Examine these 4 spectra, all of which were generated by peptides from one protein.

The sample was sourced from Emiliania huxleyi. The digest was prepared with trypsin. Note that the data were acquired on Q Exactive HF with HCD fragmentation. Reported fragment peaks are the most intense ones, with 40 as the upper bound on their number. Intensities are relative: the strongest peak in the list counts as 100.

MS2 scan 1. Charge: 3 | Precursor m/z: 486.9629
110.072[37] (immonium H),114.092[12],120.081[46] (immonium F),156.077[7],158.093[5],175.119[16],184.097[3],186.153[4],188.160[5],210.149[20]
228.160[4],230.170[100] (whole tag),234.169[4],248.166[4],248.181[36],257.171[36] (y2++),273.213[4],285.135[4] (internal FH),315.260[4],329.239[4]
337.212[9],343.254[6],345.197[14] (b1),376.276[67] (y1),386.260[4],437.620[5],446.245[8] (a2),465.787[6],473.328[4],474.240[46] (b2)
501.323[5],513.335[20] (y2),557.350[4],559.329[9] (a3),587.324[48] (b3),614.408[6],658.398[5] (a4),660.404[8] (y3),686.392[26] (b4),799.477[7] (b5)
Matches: {"(tmt)-DEIVLFHK(tmt)": "99%"}

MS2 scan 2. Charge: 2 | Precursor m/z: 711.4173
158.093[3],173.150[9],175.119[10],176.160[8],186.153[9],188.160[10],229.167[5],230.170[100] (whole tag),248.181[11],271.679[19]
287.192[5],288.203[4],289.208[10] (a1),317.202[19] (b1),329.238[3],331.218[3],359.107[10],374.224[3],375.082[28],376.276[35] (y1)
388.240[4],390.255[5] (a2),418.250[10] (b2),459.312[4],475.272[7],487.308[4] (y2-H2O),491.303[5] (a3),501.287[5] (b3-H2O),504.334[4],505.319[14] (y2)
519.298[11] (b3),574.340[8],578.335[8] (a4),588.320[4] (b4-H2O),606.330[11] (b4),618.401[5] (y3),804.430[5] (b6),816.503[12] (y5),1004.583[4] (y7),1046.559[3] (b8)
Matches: {"(tmt)-STTSPTIEK(tmt)": "99%"}

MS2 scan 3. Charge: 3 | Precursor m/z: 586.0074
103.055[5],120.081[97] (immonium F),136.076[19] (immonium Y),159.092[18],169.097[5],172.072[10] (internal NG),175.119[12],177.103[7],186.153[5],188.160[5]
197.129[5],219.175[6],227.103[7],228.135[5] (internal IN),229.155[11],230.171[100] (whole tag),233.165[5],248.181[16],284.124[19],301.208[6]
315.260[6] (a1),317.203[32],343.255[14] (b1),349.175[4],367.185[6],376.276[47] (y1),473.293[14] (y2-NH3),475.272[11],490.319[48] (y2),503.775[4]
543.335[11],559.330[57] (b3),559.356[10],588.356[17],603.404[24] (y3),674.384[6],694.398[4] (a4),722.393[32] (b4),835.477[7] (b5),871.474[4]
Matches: {"(tmt)-ITDYINGFLNK(tmt)": "99%"}

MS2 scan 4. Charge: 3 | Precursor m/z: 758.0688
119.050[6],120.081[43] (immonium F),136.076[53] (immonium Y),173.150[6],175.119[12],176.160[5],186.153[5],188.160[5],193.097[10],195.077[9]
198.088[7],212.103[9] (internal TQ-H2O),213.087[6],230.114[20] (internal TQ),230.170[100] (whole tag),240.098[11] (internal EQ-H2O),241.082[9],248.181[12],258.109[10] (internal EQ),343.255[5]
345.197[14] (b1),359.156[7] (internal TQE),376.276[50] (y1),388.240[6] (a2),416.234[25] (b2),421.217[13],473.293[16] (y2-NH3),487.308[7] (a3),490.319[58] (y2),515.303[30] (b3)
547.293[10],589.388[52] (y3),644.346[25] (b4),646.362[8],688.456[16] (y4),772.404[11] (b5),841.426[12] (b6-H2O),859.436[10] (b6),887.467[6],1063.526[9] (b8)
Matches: {"(tmt)-DAVEQSFGYTQEVVNK(tmt)": "99%"}

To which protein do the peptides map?
Hypothetical chloroplast RF80 (ycf80, Q4G389).

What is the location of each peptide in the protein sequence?
ITDYINGFLNK (77-87), DEIVLFHK (118-125), DAVEQSFGYTQEVVNK (255-270), STTSPTIEK (271-279).

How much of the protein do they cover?
covered=44; length=486 residues; coverage=9%